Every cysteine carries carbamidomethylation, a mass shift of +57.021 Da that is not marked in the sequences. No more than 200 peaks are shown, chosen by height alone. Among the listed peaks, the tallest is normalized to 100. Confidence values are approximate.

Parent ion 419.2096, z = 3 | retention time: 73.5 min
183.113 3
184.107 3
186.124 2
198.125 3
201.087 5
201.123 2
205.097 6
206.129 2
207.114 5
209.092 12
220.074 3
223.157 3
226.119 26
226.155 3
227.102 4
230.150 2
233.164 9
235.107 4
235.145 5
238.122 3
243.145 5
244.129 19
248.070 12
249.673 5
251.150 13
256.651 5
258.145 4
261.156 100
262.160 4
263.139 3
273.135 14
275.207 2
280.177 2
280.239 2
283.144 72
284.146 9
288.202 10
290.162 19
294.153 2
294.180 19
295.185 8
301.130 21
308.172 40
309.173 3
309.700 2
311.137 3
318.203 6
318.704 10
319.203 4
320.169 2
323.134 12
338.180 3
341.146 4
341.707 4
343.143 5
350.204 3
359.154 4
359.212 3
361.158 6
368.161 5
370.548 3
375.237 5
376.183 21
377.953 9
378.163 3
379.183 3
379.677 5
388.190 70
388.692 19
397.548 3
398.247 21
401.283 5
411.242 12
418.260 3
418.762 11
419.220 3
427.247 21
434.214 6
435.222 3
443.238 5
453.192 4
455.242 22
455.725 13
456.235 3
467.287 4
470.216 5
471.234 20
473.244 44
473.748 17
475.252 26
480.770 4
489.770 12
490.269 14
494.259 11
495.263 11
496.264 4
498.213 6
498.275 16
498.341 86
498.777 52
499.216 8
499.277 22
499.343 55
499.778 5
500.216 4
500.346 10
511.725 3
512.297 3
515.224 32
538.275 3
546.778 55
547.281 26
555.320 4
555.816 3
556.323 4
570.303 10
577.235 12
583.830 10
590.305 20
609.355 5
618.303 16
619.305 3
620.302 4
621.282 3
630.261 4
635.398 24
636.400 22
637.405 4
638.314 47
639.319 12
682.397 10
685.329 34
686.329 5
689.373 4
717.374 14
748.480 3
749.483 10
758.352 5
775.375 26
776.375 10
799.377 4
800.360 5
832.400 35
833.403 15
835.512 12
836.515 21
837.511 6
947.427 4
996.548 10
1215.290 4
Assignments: y2+ +NK (261.156), y3+ +D (376.183), y4+ +V (475.252), y5+ +Y (638.314), y6+ +H (775.375), y6++ (388.190), y8++ +GL (473.244), y9++ +F (546.778), b2+ +YF (311.137), b3+ +G (368.161), b5+ +LH (618.303), y2-H2O+ (243.145), y2-NH3+ (244.129), y3-NH3+ (359.154), y5-H2O+ (620.302), y5-NH3+ (621.282), y6-NH3+ (758.352), y6-H2O++ (379.183), y6-NH3++ (379.677), a2+ (283.144), a5+ (590.305), internal GLH (308.172), internal FGLH (455.242), internal GLHY (471.234), internal HYVD (515.224), y2+ isotope (262.160), a2+ isotope (284.146), internal GLH isotope (309.173), y6++ isotope (388.692), y8++ isotope (473.748), y9++ isotope (547.281), b5+ isotope (619.305), y5+ isotope (639.319), y6+ isotope (776.375)
Candidate sequences: {"YFGLHYVDNK": 0.99}
Elemental formula: C60H82N14O16
Theoretical neutral mass: 1254.6033 Da
Share of listed intensity explained: 42%
Bonds covered: 8 of 9
Source protein: Ezrin (EZR, P15311)
Organism: Homo sapiens
Observed mass: 1254.607 Da
Probably mixed in: SGICSLHPLLR (3+), giving b3+ (258.145), y2+ (288.202), y4+ (498.341), y5+ (635.398), y6+ (748.480), y7+ (835.512)

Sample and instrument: Biological source: Homo sapiens. Human cell lysate tryptic digest; online SCX (homemade column, salt steps 5–500 mM plus flow-through) to trap to 50 cm EASY-Spray C18 RP UHPLC, or 1D RP gradients 45–600 min; Q Exactive DDA. Tandem mass spectra were obtained by HCD.